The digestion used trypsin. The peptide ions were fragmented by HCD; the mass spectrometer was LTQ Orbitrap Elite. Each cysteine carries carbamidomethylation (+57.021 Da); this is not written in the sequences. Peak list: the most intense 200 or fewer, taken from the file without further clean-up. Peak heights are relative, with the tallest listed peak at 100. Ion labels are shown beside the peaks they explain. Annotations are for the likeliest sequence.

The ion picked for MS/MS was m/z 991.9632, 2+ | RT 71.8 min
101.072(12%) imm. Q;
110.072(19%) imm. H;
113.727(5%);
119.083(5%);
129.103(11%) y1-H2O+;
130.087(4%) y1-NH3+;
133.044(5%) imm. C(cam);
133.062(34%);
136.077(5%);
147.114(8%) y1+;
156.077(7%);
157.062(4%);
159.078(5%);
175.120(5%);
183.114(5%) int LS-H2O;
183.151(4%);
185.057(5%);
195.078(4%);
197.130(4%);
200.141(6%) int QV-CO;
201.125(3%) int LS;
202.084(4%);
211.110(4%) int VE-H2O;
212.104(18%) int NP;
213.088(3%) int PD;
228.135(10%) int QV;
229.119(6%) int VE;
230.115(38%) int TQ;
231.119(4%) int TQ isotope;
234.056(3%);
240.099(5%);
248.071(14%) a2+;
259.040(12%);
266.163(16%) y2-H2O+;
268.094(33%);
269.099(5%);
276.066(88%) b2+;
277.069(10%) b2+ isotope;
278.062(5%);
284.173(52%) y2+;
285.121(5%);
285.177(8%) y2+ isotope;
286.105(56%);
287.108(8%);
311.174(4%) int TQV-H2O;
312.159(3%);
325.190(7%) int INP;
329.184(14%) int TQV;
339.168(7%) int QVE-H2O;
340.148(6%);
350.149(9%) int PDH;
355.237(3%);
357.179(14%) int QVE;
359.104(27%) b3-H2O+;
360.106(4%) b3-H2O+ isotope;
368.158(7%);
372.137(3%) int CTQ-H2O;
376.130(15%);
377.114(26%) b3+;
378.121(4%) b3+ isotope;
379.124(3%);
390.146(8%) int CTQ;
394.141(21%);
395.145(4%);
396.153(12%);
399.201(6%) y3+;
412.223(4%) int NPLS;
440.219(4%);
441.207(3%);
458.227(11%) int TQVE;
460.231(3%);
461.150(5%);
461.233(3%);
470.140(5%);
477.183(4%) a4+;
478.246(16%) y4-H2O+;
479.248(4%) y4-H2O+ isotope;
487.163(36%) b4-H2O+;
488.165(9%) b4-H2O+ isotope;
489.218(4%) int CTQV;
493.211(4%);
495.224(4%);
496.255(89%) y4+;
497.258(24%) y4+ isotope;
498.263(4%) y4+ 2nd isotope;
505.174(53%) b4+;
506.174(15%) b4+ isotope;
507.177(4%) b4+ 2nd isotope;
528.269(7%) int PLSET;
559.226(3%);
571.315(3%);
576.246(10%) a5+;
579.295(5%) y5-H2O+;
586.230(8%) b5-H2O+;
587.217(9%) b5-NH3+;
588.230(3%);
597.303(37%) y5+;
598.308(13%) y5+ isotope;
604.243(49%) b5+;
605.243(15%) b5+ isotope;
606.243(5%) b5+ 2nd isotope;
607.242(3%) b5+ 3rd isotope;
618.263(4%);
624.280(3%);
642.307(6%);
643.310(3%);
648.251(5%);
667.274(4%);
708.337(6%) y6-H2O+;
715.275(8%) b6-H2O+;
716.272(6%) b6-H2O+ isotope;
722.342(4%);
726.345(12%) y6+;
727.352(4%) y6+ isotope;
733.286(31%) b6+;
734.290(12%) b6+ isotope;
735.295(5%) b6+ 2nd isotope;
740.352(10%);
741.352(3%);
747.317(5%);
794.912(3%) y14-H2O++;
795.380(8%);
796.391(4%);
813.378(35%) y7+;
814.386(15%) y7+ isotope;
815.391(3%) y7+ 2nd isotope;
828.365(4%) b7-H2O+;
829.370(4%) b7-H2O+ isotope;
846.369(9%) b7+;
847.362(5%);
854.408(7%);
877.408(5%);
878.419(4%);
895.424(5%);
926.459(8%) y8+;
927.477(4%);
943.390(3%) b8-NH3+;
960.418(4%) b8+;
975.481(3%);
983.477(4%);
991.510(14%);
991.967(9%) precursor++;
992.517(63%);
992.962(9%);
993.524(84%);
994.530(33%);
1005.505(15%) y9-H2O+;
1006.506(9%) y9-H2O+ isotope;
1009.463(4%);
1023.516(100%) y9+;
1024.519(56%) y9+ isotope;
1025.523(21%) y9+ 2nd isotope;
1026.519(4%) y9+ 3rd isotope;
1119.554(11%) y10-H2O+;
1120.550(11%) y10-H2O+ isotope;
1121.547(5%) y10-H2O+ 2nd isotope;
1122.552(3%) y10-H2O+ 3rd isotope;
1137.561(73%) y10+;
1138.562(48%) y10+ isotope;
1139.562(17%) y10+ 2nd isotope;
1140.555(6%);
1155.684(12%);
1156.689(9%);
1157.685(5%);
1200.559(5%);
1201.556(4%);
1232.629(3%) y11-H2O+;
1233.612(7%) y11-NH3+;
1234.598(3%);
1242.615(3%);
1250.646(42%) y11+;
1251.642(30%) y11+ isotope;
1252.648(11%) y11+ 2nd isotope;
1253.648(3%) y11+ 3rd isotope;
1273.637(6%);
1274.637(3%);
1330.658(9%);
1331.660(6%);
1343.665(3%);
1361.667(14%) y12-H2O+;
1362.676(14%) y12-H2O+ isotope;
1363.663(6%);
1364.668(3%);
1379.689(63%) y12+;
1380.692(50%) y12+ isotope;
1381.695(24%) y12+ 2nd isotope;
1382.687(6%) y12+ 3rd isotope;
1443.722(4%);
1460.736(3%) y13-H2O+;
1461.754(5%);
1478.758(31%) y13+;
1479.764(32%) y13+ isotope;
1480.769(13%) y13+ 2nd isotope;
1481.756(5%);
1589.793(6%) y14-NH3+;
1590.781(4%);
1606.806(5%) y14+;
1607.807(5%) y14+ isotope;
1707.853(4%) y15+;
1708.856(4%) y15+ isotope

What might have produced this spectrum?
DCTQVEINPLSETPDHK
How sure: 0.99